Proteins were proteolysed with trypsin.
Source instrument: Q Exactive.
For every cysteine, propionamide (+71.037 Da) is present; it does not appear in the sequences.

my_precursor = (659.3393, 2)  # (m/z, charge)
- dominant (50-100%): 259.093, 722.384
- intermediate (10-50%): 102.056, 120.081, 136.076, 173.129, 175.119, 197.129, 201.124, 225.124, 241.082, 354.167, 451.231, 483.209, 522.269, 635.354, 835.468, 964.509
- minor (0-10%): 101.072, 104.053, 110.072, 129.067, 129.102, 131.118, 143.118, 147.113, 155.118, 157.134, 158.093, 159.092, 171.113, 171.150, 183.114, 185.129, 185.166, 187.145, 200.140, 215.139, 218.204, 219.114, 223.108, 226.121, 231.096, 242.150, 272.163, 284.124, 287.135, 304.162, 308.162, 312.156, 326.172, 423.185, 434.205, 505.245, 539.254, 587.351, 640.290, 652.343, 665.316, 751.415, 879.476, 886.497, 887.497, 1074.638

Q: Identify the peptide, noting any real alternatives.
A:
1. [Gln->pyro-Glu]-QIEEISIAFER, 0.99

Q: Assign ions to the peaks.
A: 722.38 y6, 259.09 int. EE, 522.27 y4, 354.17 b3, 197.13 a2, 835.47 y7, 175.12 y1, 241.08 int. EE-18, 225.12 b2, 102.06 immonium E, 483.21 b4, 635.35 y5, 120.08 immonium F, 451.23 y3, 201.12 int. IS, 173.13 int. IS-28, 964.51 y8, 326.17 a3, 304.16 y2, 185.13 int. IA, 101.07 immonium Q, 157.13 int. IA-28, 665.32 b6-18, 434.21 y3-17, 231.10 int. EE-28, 287.14 y2-17, 158.09 y1-17, 505.25 y4-17, 272.16 int. SIA, 183.11 int. IS-18, 219.11 int. AF